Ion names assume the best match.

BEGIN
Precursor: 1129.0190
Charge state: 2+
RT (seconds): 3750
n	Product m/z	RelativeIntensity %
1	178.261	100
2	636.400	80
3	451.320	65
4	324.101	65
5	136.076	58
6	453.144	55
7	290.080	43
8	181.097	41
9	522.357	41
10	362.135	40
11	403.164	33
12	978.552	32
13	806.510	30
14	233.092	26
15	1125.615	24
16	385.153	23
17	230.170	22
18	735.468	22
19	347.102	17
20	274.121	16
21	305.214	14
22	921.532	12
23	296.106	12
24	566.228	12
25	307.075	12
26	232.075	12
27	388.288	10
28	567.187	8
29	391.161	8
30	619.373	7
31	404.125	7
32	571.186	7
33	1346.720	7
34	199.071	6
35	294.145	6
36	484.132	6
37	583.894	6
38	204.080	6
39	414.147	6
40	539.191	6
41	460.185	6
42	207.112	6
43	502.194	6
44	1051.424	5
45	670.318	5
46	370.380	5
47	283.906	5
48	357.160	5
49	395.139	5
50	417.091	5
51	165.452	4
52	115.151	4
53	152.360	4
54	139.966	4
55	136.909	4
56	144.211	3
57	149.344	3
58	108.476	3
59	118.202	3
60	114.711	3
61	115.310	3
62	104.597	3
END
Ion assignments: y1 451.320; y2 522.357; y3 636.400; y4 735.468; y5 806.510; y6 921.532; y7 978.552; y8 1125.615; b2 324.101; b3 453.144; b4 566.228; y3-NH3 619.373; a2 296.106; internal C(+57.02)A-CO 204.080; internal C(+57.02)A 232.075; internal LC(+57.02) 274.121; internal C(+57.02)E 290.080; internal C(+57.02)AD 347.102; internal C(+57.02)EL-H2O 385.153; internal FGDA 391.161; internal C(+57.02)EL 403.164; internal C(+57.02)ADG 404.125; internal LC(+57.02)AD 460.185; imm Y 136.076; tag ion 305.214
What it could be: {"YC(+57.02)ELC(+57.02)ADGYFGDAVNAK(+304.21)": 0.99}
Modifications: carbamidomethylation on C2, carbamidomethylation on C5 and a TMTpro tag on K17; Mass error: +3.7 ppm; Matched intensity: 64%; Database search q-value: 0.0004; Observed mass: 2256.023 Da

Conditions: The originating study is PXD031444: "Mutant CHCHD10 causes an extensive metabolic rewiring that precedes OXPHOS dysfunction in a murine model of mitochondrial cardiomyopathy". Material from Mus musculus was analysed. The sample: material: heart. Digestion: trypsin. Instrument: Orbitrap Fusion Lumos; fragmentation: HCD.